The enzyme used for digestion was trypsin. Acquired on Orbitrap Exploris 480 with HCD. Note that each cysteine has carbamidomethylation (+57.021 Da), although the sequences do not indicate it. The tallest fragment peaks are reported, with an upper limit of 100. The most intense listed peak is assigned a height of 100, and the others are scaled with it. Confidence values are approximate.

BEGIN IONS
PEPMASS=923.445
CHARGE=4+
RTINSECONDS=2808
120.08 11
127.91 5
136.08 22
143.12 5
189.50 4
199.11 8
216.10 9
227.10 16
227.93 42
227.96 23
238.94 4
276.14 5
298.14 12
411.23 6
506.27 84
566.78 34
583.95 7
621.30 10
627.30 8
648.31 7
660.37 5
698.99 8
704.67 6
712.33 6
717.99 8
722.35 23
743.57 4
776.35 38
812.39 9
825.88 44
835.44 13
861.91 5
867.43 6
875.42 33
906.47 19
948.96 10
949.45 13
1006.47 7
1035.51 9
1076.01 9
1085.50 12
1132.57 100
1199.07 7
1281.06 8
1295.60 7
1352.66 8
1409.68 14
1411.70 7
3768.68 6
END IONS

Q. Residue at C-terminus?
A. Arginine [R].

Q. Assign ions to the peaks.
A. y4 506.27 | y5 +D 621.30 | y6 +T 722.35 | y7 +L 835.44 | y8 +A 906.47 | y9 +E 1035.51 | y10 +P 1132.57 | y10++ 566.78 | y11 +Y 1295.60 | y11++ 648.31 | y12 +G 1352.66 | y13 +G 1409.68 | y23++ 1199.07 | b2 +M[Oxidation]K 276.14 | b15++ 776.35 | b16++ +V 825.88 | b17++ +V 875.42 | b17+++ 583.95 | b18++ +F 948.96 | b20+++ +NT 704.67 | b21-H2O++ 1076.01 | internal PE-CO 199.11 | internal NT 216.10 | internal PE 227.10 | internal PEA 298.14 | internal PEALTD 627.30 | Imm-F 120.08 | Imm-Y 136.08

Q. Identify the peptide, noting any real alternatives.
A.
  M[Oxidation]KGYSFGHPSSVAGEVVFNTGLGGYPEALTDPAYR (confidence 0.99)

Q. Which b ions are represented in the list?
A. b2, b15, b16, b17, b18 and b20.